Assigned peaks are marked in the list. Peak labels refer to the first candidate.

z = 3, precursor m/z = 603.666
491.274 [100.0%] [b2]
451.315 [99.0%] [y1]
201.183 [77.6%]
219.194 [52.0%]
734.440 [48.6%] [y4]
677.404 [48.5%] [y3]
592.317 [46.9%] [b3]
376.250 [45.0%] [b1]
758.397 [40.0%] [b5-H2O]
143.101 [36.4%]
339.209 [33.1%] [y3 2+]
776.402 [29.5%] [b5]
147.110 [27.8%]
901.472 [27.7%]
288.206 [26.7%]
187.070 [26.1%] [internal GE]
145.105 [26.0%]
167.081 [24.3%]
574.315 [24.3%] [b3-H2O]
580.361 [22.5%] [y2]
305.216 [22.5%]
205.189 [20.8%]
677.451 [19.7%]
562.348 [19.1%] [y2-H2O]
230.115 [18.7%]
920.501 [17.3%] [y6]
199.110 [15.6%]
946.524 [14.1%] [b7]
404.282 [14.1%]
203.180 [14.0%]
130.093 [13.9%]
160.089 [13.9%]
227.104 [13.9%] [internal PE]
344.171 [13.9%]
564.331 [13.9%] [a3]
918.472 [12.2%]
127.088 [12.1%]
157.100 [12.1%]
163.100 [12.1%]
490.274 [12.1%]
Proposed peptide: [iTRAQ8plex]-ADTPSLGEGPEK[iTRAQ8plex] 99%
Modified residues: an iTRAQ 8-plex tag on the N-terminus and an iTRAQ 8-plex tag on K12; Molecular formula: C64[13C]14H129N19[15N]2O27; Calculated monoisotopic mass: 1807.9777 Da; Explained intensity: 55%; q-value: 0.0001; Source protein: Syntaxin-binding protein 2 (STXBP2, Q15833); Measured neutral mass: 1807.976 Da; Order taken from the database: P4-S5

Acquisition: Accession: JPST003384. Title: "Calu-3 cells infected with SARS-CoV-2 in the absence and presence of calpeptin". The analysed material came from Homo sapiens. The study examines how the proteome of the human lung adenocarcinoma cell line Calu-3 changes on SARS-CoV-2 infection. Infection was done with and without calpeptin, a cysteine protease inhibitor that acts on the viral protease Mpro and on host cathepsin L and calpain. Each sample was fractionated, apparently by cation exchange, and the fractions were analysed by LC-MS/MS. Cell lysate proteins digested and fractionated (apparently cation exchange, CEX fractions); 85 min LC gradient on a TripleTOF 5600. Conditions of this sample: strain: Calu-3; material: cells. Proteins were cut into peptides with trypsin. Run on TripleTOF 5600.